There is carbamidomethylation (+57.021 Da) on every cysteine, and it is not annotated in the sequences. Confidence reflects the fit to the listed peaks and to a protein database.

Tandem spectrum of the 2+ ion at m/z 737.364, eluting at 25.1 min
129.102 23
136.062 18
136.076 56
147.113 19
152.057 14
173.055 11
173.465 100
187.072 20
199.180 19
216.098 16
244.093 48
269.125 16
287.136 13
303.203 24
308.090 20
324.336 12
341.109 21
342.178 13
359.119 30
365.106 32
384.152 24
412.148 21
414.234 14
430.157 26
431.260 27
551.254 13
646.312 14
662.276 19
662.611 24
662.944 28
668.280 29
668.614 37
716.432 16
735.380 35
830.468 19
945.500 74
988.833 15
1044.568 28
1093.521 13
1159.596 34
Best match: AN[Deamidated]GADVDNTAIQGVK
Confidence: 98%
Modifications: deamidation on N2
Molecular formula: C60H100N18O25
Calculated mass: 1472.7107 Da
Share of listed intensity explained: 45%
Bond coverage: 10 of 14
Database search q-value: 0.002
Neutral mass: 1472.713 Da
Order taken from the database: A1-N2, T9-I11, G13-V14
Peak identities:
y1 +K	147.113
y3 +GV	303.203
y4 +Q	431.260
y7 +TAI	716.432
y8 +N	830.468
y9 +D	945.500
y10 +V	1044.568
y11 +D	1159.596
b2 +AN[Deamidated]	187.072
b3 +G	244.093
b5 +AD	430.157
y1-H2O	129.102
y4-NH3	414.234
b5-H2O	412.148
a3	216.098
internal NTA-H2O	269.125
internal NTA	287.136
internal N[Deamidated]GAD	359.119

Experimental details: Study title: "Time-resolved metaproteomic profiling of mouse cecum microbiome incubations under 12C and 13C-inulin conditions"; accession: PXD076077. Proteolysis was carried out with trypsin. The measurements used Orbitrap Fusion as the mass spectrometer and HCD for fragmentation.